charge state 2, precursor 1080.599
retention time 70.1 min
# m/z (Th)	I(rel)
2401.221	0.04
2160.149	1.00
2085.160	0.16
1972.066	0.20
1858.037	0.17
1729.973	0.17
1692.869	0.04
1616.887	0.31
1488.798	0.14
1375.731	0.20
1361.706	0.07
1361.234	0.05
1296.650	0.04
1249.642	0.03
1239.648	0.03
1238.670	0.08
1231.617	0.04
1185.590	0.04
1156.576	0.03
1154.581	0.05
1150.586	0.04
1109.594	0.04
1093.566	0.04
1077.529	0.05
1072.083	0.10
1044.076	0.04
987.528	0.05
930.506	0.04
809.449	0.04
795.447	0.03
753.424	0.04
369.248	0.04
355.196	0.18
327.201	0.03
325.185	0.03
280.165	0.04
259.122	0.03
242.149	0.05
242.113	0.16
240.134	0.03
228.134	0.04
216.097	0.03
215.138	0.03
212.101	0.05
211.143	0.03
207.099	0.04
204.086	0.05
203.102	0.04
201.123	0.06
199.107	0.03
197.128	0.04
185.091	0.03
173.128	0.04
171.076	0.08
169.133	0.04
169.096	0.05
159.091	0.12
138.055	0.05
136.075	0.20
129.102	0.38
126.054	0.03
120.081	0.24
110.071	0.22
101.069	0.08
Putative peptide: (+42.01)-AQILPIRFQEHLQLQNLG [very high, 99%]
Modified residues: acetylation on the N-terminus; Elemental formula: C98H158N28O27; Calculated mass: 2159.1851 Da; Share of listed intensity explained: 38%; Bonds covered: 9 of 17; Precursor neutral mass: 2159.183 Da; Order not fixed by the main ion series: A1-Q2, L4-E10, L12-Q13
Peak assignments: [(101.069, "Imm-Q"), (110.071, "Imm-H"), (120.081, "Imm-F"), (242.113, "b2"), (327.201, "a3"), (355.196, "b3"), (1072.083, "parent-NH3 2+"), (1238.670, "b10"), (1375.731, "b11"), (1616.887, "b13"), (1729.973, "b14"), (1858.037, "b15"), (1972.066, "b16"), (2085.160, "b17")]

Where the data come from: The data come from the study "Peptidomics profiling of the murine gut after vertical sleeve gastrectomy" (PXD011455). Sampled organism(s): Mus musculus. The sample: extract: 80% acetonitrile supernatant, HLB solid phase extraction, reduced and alkylated peptides. Digestion enzyme: none used. The peptides were measured on Q Exactive.